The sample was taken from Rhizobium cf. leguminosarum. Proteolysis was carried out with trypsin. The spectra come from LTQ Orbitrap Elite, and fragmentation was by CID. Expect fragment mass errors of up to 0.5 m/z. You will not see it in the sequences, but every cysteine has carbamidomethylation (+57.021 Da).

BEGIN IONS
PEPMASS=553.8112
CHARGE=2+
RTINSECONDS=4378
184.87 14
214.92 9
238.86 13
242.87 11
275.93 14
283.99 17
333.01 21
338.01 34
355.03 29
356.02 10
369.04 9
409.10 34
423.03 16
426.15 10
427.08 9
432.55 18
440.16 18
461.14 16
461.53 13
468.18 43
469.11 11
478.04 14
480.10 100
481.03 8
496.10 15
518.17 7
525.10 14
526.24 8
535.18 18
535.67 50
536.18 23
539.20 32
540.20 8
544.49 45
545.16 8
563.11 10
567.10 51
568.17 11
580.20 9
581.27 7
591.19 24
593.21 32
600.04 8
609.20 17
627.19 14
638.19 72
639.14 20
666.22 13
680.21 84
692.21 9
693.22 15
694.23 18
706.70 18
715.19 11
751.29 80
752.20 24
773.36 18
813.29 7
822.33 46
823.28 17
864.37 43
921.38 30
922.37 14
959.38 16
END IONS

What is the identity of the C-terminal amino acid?
R (arginine).

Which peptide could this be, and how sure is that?
EILASLGFTR (confidence 99%)

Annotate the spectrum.
y2 at 275.93; b3-18 at 338.01; b4-18 at 409.10; y3 at 423.03; y4 at 480.10; y4 isotope at 481.03; b5-18 at 496.10; parent-18^2 at 544.49; y5 at 593.21; b6-18 at 609.20; b6 at 627.19; b7-18 at 666.22; y6 at 680.21; y7 at 751.29; y7 isotope at 752.20; b8-18 at 813.29; y8 at 864.37

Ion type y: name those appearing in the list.
y2, y3, y4, y5, y6, y7 and y8.

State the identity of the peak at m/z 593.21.
The ion y5 gives the peak at m/z 593.21; it corresponds to the last 5 residues (LGFTR), charge 1+.

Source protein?
Glutamate synthase [NADPH] large chain (gltB, A0A7K3VPY9, Rhizobium leguminosarum), residues 1228 to 1237 (not unique: other genes encoding it, 14).